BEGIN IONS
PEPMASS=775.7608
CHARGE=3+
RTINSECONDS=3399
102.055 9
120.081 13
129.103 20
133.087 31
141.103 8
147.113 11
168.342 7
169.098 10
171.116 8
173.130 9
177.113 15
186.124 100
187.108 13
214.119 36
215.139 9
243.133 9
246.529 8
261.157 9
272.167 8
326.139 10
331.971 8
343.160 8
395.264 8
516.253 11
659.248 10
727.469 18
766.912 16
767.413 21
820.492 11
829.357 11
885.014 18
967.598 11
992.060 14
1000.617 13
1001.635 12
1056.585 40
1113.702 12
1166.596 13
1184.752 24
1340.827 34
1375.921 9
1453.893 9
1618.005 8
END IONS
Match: NVEDVEDAIGVAISQIGKLLNK, 0.99
PTMs: none
Elemental formula: C101H173N27O35
Theoretical neutral mass: 2324.2587 Da
Error: +0.8 ppm
Bond coverage: 11 of 21
Protein match: UPF0212 protein MMP1509 (MMP1509, P0CW69)
Position in protein: 16-37
Taxon: Methanococcus maripaludis
Order not fixed by the main ion series: N1-V2, D4-V5, D7-A8, G10-V11, S14-L20
What each peak is:
186.12: a2
1056.59: y20^2
214.12: b2
1340.83: y13
1184.75: y11
129.10: y1-H2O
885.01: y17^2
727.47: y14^2
992.06: y19^2
1000.62: y9
1113.70: y10
147.11: y1
820.49: y16^2
326.14: b3-NH3
261.16: y2
102.06: imm. E
343.16: b3

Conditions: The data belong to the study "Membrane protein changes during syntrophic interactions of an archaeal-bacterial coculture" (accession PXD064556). Species listed for the study: Nitratidesulfovibrio vulgaris str. Hildenborough and Methanococcus maripaludis S2. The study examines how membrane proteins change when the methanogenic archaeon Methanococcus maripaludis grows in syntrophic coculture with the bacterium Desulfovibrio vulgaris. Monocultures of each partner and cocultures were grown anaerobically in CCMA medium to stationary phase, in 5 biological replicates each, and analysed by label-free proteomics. Experimental condition: treatment: monoculture; material: whole cells; medium: CCMA medium, anaerobic, 37 °C; time: stationary phase. Proteins were subjected to digestion with trypsin. Peptides were fragmented with HCD and the spectra were recorded on Orbitrap Exploris 480.